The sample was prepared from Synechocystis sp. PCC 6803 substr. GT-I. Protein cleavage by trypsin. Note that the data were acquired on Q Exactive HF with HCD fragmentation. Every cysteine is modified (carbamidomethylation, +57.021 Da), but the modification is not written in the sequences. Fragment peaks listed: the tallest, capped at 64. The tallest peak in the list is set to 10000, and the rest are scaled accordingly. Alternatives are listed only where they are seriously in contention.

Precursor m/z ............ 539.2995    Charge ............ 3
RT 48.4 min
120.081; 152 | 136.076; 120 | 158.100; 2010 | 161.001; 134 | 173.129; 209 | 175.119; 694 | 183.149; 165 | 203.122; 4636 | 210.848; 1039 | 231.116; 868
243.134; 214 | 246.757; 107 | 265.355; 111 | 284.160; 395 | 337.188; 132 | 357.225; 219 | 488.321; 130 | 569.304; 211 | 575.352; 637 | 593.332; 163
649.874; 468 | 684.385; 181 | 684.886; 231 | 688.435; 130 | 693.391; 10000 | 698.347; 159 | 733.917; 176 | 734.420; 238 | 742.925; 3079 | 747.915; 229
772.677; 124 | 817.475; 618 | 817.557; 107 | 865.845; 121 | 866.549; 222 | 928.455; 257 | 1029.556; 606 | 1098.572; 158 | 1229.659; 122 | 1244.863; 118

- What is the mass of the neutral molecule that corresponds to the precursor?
  1614.877 Da; that is (m/z − 1.00728) times 3.

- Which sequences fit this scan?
  MVSIRPDEISSIIR
How sure: firm

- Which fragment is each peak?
  175.119 -> y1, 488.321 -> y4, 575.352 -> y5, 688.435 -> y6, 817.475 -> y7, 1029.556 -> y9, 593.332 -> y10^2, 649.874 -> y11^2, 693.391 -> y12^2, 742.925 -> y13^2, 231.116 -> b2, 684.385 -> b6, 928.455 -> b8, 733.917 -> y13-H2O^2, 203.122 -> a2, 243.134 -> EI internal, 357.225 -> SIR internal, 734.420 -> y13-H2O^2 13C

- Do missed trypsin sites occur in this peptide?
  It has none.